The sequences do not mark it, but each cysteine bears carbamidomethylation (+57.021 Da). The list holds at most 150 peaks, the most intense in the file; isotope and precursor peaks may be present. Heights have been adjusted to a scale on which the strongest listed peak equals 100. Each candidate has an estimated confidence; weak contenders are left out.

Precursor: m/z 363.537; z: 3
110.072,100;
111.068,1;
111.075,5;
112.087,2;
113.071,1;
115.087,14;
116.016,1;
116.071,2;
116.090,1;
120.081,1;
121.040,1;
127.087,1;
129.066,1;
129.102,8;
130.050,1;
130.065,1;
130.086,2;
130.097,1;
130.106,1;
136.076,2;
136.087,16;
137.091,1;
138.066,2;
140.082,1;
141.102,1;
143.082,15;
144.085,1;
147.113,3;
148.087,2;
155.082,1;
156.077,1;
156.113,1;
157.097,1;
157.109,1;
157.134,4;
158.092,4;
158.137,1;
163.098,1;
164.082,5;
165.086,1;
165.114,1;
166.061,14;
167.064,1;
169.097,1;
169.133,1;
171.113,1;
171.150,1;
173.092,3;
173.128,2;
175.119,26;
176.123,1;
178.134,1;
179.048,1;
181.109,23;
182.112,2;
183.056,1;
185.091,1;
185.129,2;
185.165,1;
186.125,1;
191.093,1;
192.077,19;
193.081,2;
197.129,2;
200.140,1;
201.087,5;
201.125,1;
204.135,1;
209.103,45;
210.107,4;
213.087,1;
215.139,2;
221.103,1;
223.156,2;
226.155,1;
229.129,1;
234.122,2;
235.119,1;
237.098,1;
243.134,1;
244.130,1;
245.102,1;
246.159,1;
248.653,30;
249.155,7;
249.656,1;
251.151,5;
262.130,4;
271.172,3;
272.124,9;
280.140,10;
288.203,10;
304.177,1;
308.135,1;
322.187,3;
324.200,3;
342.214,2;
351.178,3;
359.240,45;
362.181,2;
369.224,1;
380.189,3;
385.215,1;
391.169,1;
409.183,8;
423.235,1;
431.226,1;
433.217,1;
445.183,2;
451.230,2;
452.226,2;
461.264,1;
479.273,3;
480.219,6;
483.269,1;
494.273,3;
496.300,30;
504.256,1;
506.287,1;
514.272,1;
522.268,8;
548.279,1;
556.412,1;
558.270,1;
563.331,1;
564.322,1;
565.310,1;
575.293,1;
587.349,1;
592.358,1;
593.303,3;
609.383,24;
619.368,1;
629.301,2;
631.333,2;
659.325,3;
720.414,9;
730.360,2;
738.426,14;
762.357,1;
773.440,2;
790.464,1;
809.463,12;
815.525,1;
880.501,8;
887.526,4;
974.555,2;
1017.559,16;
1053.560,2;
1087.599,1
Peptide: AHAAELHALR
Match confidence: high, 99%
Modified residues: none
Theoretical neutral mass: 1087.5887 Da
Matched intensity: 76%
Protein: Spectrin beta chain, non-erythrocytic 1 (LOC118278469, A0A9R0E5Y1)
Species: Spodoptera frugiperda
Precursor neutral mass: 1087.589 Da
Order taken from the database: none
What each peak is:
* 110.072 = imm(H)
* 209.103 = b2
* 359.240 = y3
* 496.300 = y4
* 248.653 = y4++
* 175.119 = y1
* 609.383 = y5
* 181.109 = a2
* 1017.559 = y9
* 143.082 = internal-AA
* 738.426 = y6
* 115.087 = internal-AA-CO
* 809.463 = y7
* 280.140 = b3
* 288.203 = y2
* 720.414 = y6-H2O
* 272.124 = internal-AAE
* 409.183 = internal-HAAE
* 880.501 = y8
* 249.155 = y4++ iso1
* 480.219 = b5
* 251.151 = internal-LH
* 111.075 = imm(H) iso1
* 201.087 = internal-AE
* 158.092 = y1-NH3
* 262.130 = b3-H2O
* 210.107 = b2 iso1
* 157.134 = internal-AL-CO
* 351.178 = b4
* 593.303 = b6
* 322.187 = internal-LHA
* 173.092 = internal-AE-CO
* 479.273 = y4-NH3
* 185.129 = internal-AL
* 342.214 = y3-NH3
* 112.087 = imm(R-NH3)
* 730.360 = b7
* 223.156 = internal-LH-CO
* 452.226 = a5
* 215.139 = internal-EL-CO
* 451.230 = internal-AELH
* 182.112 = a2 iso1
* 176.123 = y1 iso1
* 565.310 = a6
* 249.656 = y4++ iso2
* 144.085 = internal-AA iso1
* 157.109 = y1-H2O
* 116.090 = internal-AA-CO iso1
* 592.358 = y5-NH3
* 191.093 = b2-H2O
* 243.134 = internal-EL
* 575.293 = b6-H2O
* 158.137 = internal-AL-CO iso1

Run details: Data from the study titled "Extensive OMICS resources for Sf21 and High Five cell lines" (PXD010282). The study covers Spodoptera frugiperda and Trichoplusia ni. The sample: strain: Sf21; material: cells; extract: tryptic peptides, high pH reversed-phase prefractionated; method: MaxQuant Andromeda peak list, HCD FTMS. Proteolytic enzyme: trypsin. Note that fragments of known charge are reported as if singly charged.